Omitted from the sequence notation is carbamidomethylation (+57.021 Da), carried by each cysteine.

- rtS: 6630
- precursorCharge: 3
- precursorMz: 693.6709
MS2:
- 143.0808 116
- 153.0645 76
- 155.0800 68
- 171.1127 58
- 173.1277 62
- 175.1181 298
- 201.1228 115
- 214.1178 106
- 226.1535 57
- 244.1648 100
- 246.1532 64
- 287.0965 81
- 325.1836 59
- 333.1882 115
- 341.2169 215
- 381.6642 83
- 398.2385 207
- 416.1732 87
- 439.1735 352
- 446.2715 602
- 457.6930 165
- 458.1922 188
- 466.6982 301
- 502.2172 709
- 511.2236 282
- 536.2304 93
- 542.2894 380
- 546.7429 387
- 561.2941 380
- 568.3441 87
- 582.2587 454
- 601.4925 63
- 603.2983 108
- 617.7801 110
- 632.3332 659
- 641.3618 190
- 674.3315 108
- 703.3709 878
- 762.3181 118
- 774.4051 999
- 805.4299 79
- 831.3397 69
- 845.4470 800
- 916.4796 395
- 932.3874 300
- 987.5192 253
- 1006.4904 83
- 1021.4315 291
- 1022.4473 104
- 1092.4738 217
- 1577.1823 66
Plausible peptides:
#1 [Acetyl]-MHQPPESTAAAAAAAADISAR 0.99
Modified residues: acetylation on the N-terminus
Molecular formula: C86H139N27O31S
Precursor mass error: +2.8 ppm
Bond coverage: 15 of 20
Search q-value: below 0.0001
Precursor neutral mass: 2077.991 Da
Stretches of unproven order: M1-Q3, P5-E6, S7-A9
Assigned peaks: {"int. AA": 143.0808, "int. IS-28": 173.1277, "y1": 175.1181, "int. IS": 201.1228, "int. AAA": 214.1178, "y2": 246.1532, "y3": 333.1882, "b6^2+": 381.6642, "b7-18^2+": 416.1732, "b3": 439.1735, "y4": 446.2715, "b8-18^2+": 466.6982, "b9-18^2+": 502.2172, "b9^2+": 511.2236, "b4": 536.2304, "b10^2+": 546.7429, "y5": 561.2941, "b11^2+": 582.2587, "b12^2+": 617.7801, "y6": 632.3332, "y7": 703.3709, "b6": 762.3181, "y8": 774.4051, "b7-18": 831.3397, "y9": 845.4470, "y10": 916.4796, "b8-18": 932.3874, "y11": 987.5192, "b9": 1021.4315, "b10": 1092.4738}

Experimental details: Species listed for the study: Macaca mulatta and Rattus norvegicus. Sample conditions: material: dorsolateral prefrontal cortex; time: 19.5 years of age; age group: aged, low tau phosphorylation; extract: heat-stable fraction, total lysate (unenriched). enzyme=trypsin. The mass spectrometer used for acquisition was Q Exactive.